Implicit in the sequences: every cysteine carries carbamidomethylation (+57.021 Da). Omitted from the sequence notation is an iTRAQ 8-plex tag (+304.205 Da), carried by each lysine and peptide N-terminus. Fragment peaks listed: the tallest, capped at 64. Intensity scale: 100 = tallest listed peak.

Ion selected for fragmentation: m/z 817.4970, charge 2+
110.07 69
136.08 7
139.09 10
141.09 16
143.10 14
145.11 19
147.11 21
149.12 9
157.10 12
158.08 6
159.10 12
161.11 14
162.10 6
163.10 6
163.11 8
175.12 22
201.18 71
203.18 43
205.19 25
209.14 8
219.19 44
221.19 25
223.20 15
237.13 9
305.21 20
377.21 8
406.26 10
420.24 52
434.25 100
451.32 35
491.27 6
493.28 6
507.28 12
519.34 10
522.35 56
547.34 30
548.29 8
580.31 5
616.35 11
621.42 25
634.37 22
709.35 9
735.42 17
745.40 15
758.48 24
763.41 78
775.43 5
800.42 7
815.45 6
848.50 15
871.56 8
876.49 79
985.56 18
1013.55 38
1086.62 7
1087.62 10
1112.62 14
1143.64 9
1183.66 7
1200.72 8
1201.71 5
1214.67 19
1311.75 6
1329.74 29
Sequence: ELSELHVAK, strong
Modified residues: only the fixed ones
Theoretical neutral mass: 1632.9660 Da
Intensity explained: 54%
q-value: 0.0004
Protein match: 60S ribosomal protein L35 (PTTT1_LOCUS55209, A0A8J9SYQ6)
Labelled peaks:
110.07 69 Imm-H
136.08 7 none
139.09 10 none
141.09 16 none
143.10 14 none
145.11 19 none
147.11 21 none
149.12 9 none
157.10 12 none
158.08 6 none
159.10 12 none
161.11 14 none
162.10 6 none
163.10 6 none
163.11 8 none
175.12 22 none
201.18 71 none
203.18 43 none
205.19 25 none
209.14 8 internal HV-CO
219.19 44 none
221.19 25 none
223.20 15 none
237.13 9 internal HV
305.21 20 none
377.21 8 none
406.26 10 a1
420.24 52 none
434.25 100 b1
451.32 35 y1
491.27 6 none
493.28 6 none
507.28 12 b6^2
519.34 10 a2
522.35 56 y2
547.34 30 b2
548.29 8 none
580.31 5 none
616.35 11 b3-H2O
621.42 25 y3
634.37 22 b3
709.35 9 none
735.42 17 a4
745.40 15 b4-H2O
758.48 24 y4
763.41 78 b4
775.43 5 none
800.42 7 none
815.45 6 none
848.50 15 a5
871.56 8 y5
876.49 79 b5
985.56 18 a6
1013.55 38 b6
1086.62 7 none
1087.62 10 y7
1112.62 14 b7
1143.64 9 none
1183.66 7 b8
1200.72 8 y8
1201.71 5 none
1214.67 19 none
1311.75 6 none
1329.74 29 none

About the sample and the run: Sample from Phaeodactylum tricornutum. Protease: trypsin. Recorded on LTQ Orbitrap Velos.